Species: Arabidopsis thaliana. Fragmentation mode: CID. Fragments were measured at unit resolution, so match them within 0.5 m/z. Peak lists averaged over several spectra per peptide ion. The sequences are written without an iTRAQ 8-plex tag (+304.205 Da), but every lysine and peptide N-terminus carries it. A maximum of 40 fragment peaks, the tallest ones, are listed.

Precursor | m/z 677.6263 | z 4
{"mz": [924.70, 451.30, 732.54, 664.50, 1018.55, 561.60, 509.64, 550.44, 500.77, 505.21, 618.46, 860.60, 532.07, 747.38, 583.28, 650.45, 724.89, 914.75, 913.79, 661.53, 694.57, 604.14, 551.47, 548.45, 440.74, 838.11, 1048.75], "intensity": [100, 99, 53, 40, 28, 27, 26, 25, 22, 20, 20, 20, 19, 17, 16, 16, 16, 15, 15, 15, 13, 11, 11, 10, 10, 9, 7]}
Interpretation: AGISNLTGVQGAVNIQGEDQK 0.90
Chemical formula: C101[13C]14H195N33[15N]2O39
Cleavages seen: 6 of 20
Protein: Fructose-1,6-bisphosphatase 1, chloroplastic (CFBP1, P25851)
Protein positions: 121-141
Taxon: Arabidopsis thaliana
Annotation:
y5^2: 440.74
y1: 451.30
y8^2: 618.46
y10-H2O^2 or y3: 694.57
b5: 747.38
b6: 860.60
b16^2: 914.75
y15^2: 924.70
b8: 1018.55